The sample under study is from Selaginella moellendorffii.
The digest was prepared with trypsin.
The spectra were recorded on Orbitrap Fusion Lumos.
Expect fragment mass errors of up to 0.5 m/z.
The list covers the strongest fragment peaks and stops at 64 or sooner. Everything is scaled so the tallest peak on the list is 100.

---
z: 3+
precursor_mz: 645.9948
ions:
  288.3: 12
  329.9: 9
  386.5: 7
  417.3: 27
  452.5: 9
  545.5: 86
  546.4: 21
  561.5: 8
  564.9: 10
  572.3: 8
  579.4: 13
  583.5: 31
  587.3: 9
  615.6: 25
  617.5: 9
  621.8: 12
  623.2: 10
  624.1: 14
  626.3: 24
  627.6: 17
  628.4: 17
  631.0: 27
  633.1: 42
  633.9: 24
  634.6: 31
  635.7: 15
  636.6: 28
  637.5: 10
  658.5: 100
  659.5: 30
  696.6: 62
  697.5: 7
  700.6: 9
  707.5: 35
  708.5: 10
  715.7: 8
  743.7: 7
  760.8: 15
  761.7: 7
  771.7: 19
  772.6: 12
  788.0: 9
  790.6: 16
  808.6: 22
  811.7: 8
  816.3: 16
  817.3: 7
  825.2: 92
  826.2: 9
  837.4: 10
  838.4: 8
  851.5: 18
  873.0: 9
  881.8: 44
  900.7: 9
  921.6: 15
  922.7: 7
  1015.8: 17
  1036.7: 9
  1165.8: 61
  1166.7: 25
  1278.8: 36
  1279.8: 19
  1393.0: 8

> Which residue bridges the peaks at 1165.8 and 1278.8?
The two peaks differ by 113.0; this matches leucine or isoleucine (L/I), residue mass 113.1.

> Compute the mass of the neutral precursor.
Evaluating 3 × (m/z − 1.00728) gives 1934.963 Da.

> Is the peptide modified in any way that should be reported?
No.

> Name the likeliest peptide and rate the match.
FSSEQGATLDEIIQELR (99%)

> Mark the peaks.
{"y2": 288.3, "y3": 417.3, "y4": 545.5, "y5": 658.5, "y5^2": 329.9, "y6": 771.7, "y6^2": 386.5, "y7": 900.7, "y8": 1015.8, "y9^2": 564.9, "y10^2": 615.6, "y13^2": 743.7, "y15^2": 851.5, "b5": 579.4, "b6": 636.6, "b7": 707.5, "b8": 808.6, "b9": 921.6, "b10": 1036.7, "b11": 1165.8, "b11^2": 583.5, "b12": 1278.8, "b13^2": 696.6, "b14^2": 760.8, "b15^2": 825.2, "b16^2": 881.8, "b5-18": 561.5, "b8-18": 790.6, "b9-18^2": 452.5, "b12-18^2": 631.0, "b15-18^2": 816.3, "y4 13C": 546.4, "b6 13C": 637.5, "y5 13C": 659.5, "b7 13C": 708.5, "y6 13C": 772.6, "b9 13C": 922.7, "b11 13C": 1166.7, "b12 13C": 1279.8}

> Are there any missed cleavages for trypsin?
There are none.